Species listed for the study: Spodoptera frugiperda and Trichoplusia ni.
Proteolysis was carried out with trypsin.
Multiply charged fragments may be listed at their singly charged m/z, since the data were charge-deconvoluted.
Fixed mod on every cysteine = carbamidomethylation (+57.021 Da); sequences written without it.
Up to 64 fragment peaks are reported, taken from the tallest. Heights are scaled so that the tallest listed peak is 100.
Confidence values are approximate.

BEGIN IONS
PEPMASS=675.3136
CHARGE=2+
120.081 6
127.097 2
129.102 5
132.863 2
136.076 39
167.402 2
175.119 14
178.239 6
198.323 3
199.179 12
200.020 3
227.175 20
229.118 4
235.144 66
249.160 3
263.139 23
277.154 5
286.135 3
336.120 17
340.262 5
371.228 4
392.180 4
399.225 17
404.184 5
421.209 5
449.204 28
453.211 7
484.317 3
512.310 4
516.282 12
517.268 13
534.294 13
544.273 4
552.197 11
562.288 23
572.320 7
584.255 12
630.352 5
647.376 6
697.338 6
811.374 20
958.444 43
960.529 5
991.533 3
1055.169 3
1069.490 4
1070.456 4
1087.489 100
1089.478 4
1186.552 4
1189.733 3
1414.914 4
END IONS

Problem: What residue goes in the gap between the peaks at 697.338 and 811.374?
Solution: A gap of 114.036 fits asparagine (N), residue mass 114.043.

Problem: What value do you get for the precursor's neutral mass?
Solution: 1348.613 Da = 2 × (m/z − 1.00728).

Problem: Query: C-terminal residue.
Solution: R, arginine.

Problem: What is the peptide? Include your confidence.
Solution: YVEFNLMYDR
Confidence in the match: very strong
Other possibilities: none close

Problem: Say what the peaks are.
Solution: 120.08 [Imm-F] | 136.08 [Imm-Y] | 175.12 [y1] | 229.12 [int. VE] | 235.14 [a2] | 263.14 [b2] | 392.18 [b3] | 453.21 [y3] | 584.26 [y4] | 697.34 [y5] | 811.37 [y6] | 958.44 [y7] | 1069.49 [y8-H2O] | 1070.46 [y8-NH3] | 1087.49 [y8] | 1186.55 [y9]

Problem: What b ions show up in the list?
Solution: b2 and b3.